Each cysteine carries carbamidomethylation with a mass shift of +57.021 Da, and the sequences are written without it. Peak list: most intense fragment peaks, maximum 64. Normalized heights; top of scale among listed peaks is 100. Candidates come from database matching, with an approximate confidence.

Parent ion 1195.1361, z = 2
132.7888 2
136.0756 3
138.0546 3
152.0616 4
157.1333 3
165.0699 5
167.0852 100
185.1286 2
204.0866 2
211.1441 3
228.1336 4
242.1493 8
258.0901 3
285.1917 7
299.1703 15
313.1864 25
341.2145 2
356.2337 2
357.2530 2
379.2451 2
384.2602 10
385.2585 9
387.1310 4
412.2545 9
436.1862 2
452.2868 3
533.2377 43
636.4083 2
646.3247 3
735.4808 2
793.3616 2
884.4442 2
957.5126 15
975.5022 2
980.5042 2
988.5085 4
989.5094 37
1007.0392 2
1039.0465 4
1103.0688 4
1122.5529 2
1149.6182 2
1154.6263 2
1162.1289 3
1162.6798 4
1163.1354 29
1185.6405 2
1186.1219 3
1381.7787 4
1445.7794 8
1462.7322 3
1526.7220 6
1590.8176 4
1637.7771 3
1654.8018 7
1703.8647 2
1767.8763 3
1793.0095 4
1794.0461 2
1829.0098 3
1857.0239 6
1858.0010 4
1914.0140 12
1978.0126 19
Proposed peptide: AIGAVPLIQGEYMIPCEKVSTL [80%]; other [20%]
Interpreted peaks: [(1526.7220, "y13"), (1654.8018, "y14"), (1767.8763, "y15"), (884.4442, "y15 2+"), (1978.0126, "y17"), (989.5094, "y17 2+"), (1039.0465, "y18 2+"), (1103.0688, "y20 2+"), (185.1286, "b2"), (242.1493, "b3"), (313.1864, "b4"), (412.2545, "b5"), (735.4808, "b8"), (1637.7771, "y14-NH3"), (980.5042, "y17-H2O 2+"), (157.1333, "a2"), (285.1917, "a4"), (384.2602, "a5"), (1186.1219, "p-H2O 2+"), (228.1336, "int GAV"), (299.1703, "int IQG"), (452.2868, "int PLIQ"), (136.0756, "Imm-Y")]

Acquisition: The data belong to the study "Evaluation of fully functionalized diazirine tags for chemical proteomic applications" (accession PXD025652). The sample material stems from Homo sapiens. Protein cleavage by trypsin. Instrument used: Orbitrap Fusion Lumos. Fragmentation used: HCD.